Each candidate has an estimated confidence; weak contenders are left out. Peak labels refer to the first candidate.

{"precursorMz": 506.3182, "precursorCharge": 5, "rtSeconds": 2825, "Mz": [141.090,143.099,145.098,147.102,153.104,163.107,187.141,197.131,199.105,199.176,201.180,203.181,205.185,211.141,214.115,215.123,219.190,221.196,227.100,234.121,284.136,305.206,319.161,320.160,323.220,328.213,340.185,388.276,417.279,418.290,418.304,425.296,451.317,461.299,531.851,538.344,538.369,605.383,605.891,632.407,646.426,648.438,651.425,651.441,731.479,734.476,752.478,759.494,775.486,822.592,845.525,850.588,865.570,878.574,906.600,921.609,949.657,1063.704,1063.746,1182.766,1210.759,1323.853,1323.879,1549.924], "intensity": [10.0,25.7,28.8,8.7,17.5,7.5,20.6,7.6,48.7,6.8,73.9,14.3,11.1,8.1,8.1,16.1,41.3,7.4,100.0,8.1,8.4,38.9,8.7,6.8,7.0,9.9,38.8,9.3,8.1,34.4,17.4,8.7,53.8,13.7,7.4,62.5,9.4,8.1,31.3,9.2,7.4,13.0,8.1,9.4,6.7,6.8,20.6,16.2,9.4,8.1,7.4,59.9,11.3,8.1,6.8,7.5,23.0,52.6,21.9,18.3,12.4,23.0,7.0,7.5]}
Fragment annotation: y1 451.317, y2 538.344, y3 651.441, y4 752.478, y5 865.570, b1 418.290, b2 850.588, b3 949.657, b4 1063.704, b5 1210.759, b5++ 605.891, b6 1323.853, b8++ 775.486, y4-H2O 734.476, a2 822.592, int(LPE) 340.185
Suggested sequence: [iTRAQ8plex]-LK[iTRAQ8plex]VNFLPEIITLSK[iTRAQ8plex] (99%)
Mods: an iTRAQ 8-plex tag on the N-terminus, an iTRAQ 8-plex tag on K2 and an iTRAQ 8-plex tag on K14 | Formula: C98[13C]21H203N26[15N]3O29 | Precursor mass error: -14.7 ppm | Matched intensity: 37% | Backbone bonds with an ion: 12 of 13 | Organism: Mus musculus | Residues whose order the peaks leave open: P7-E8

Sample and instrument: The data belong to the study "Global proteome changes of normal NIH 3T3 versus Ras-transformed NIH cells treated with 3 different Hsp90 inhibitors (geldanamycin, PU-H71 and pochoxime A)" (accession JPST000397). Species of origin: Mus musculus. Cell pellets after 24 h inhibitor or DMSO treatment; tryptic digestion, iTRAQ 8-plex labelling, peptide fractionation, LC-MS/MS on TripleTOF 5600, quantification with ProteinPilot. Sample conditions: material: cultured fibroblast cells; time: 24 h treatment; medium: DMEM with 10% fetal bovine serum; mixed in run: normal NIH-3T3 and Ras-transformed NIH-3T3 cells treated with vehicle (DMSO), geldanamycin, PU-H71 or pochoxime A. The peptides result from digestion with trypsin. Tandem mass spectra were obtained on TripleTOF 5600.